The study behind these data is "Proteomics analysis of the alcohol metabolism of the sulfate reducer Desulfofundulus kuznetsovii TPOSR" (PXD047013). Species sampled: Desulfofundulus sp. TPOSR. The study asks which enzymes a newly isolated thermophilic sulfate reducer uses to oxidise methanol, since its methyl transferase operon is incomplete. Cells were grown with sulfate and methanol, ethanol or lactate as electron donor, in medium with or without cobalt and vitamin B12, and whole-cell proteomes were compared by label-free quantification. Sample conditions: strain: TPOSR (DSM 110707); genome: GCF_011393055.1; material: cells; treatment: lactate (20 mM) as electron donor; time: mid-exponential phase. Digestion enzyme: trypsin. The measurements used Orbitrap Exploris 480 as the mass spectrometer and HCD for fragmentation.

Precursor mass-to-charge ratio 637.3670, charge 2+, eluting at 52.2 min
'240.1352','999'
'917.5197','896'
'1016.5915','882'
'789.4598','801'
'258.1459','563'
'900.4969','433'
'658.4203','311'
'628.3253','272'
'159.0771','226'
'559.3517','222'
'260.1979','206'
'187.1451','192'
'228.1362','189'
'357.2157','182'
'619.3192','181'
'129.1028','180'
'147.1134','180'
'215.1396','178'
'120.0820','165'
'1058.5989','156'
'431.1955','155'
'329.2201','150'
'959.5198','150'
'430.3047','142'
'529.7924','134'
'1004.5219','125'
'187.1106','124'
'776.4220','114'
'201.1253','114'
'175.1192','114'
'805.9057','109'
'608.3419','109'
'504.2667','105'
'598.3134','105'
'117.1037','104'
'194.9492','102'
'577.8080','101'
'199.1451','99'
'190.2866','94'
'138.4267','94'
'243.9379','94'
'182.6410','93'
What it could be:
1. ASVVQMVEAVLK	99%
Modified residues: none
Chemical formula: C56H100N14O17S
Backbone bonds with an ion: 9 of 11
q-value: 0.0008
Residues the ladder does not order: A1-S2, A9-V10
What each peak is:
b3-18 240.1352
y8 917.5197
y9 1016.5915
y7 789.4598
b3 258.1459
y8-17 900.4969
y6 658.4203
b2 159.0771
y5 559.3517
y2 260.1979
internal-VQ 228.1362
b4 357.2157
y1-18 129.1028
y1 147.1134
internal-MVEA 431.1955
a4 329.2201
y4 430.3047
internal-SV 187.1106
b6-18 598.3134
internal-VV 199.1451